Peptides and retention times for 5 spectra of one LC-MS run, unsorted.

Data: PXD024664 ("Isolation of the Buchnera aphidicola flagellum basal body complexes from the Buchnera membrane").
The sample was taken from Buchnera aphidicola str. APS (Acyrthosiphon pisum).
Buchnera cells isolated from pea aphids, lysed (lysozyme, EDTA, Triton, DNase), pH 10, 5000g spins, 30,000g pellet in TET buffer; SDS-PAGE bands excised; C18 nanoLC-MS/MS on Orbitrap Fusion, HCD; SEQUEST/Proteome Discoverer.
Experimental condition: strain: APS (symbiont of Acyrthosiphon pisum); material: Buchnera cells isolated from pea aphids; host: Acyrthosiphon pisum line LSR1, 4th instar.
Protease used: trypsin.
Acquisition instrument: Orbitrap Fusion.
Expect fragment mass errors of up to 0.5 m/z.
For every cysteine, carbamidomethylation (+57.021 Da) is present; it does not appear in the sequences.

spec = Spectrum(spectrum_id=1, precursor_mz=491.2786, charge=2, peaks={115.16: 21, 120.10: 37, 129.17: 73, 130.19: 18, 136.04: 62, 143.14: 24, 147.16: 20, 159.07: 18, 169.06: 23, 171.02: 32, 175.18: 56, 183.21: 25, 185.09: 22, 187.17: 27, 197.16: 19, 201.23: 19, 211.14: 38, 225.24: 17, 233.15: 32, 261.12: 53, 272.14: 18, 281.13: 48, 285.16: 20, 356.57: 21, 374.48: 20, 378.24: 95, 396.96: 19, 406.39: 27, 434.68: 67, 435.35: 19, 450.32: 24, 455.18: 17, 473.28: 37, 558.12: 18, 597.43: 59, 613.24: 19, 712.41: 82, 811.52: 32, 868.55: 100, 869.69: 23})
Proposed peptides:
1) IGVDFFKR [99%]
Peak labels: 175.18 y1, 450.32 y3, 597.43 y4, 712.41 y5, 811.52 y6, 406.39 y6++, 868.55 y7, 434.68 y7++, 285.16 y2-H2O, 143.14 a2, 120.10 immonium F, 869.69 y7 13C
Recorded at 30.5 min

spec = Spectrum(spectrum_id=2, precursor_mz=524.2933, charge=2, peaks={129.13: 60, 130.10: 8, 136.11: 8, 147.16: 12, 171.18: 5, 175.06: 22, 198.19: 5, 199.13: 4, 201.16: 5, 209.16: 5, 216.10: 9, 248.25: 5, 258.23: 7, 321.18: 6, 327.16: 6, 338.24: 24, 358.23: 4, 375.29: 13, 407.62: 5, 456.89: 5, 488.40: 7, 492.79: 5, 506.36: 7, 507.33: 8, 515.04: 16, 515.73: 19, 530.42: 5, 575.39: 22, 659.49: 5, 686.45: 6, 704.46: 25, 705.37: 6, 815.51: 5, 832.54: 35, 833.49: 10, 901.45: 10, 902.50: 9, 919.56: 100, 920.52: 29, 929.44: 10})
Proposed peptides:
1) KSQESISIR [99%]
Peak labels: 175.06 y1, 375.29 y3, 488.40 y4, 575.39 y5, 704.46 y6, 832.54 y7, 919.56 y8, 216.10 b2, 358.23 y3-NH3, 686.45 y6-H2O, 815.51 y7-NH3, 901.45 y8-H2O, 198.19 b2-H2O, 327.16 b3-NH3, 705.37 y6 13C, 833.49 y7 13C, 920.52 y8 13C
Recorded at 13.2 min

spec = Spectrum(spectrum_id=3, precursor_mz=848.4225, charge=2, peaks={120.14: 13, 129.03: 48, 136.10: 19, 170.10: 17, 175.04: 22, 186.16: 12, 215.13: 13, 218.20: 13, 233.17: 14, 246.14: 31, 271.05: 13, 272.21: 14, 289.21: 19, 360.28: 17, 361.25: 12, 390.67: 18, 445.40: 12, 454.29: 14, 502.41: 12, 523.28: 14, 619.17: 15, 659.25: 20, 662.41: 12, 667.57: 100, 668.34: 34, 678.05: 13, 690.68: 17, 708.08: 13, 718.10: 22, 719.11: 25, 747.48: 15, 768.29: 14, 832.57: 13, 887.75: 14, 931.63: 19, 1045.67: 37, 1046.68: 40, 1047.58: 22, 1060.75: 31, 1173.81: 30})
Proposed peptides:
1) NMNYLEVNDNTIKK [99%]
Peak labels: 832.57 y7, 931.63 y8, 1060.75 y9, 1173.81 y10, 246.14 b2, 360.28 b3, 523.28 b4, 129.03 y1-H2O, 619.17 b5-NH3, 747.48 b6-H2O, 218.20 a2, 136.10 immonium Y
Recorded at 25.8 min

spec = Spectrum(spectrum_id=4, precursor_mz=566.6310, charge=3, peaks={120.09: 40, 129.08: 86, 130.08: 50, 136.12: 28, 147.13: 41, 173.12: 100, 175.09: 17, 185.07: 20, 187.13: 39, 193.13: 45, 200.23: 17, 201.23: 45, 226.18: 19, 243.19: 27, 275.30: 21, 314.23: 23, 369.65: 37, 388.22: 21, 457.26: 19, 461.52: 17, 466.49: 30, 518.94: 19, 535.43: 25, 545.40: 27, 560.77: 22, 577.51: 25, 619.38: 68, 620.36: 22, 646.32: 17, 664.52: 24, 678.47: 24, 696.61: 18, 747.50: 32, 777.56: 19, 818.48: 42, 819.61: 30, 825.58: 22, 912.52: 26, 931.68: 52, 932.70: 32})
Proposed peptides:
1) NKDVSTEM(ox)IEFLKK [99%]
Peak labels: 147.13 y1, 275.30 y2, 535.43 y4, 664.52 y5, 777.56 y6, 243.19 b2, 457.26 b4, 461.52 b8++, 129.08 y1-H2O, 226.18 b2-NH3, 560.77 parent-H2O+++, 120.09 immonium F
Recorded at 22.9 min

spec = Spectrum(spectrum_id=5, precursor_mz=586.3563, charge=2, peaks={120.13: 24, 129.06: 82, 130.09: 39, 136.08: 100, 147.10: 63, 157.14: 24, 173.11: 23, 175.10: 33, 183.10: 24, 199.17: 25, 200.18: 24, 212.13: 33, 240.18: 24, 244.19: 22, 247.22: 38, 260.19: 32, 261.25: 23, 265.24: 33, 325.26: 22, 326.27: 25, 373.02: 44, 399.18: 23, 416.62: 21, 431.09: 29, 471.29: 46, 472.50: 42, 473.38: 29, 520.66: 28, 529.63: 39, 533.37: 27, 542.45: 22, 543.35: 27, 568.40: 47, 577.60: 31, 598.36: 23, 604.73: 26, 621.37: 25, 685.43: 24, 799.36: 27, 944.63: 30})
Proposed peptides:
1) LNSIKENIIK [99%]
Peak labels: 147.10 y1, 260.19 y2, 944.63 y8, 529.63 y9++, 685.43 b6, 799.36 b7, 129.06 y1-H2O, 598.36 y5-H2O, 373.02 y6++ or y3, 577.60 parent-H2O++
Recorded at 19.8 min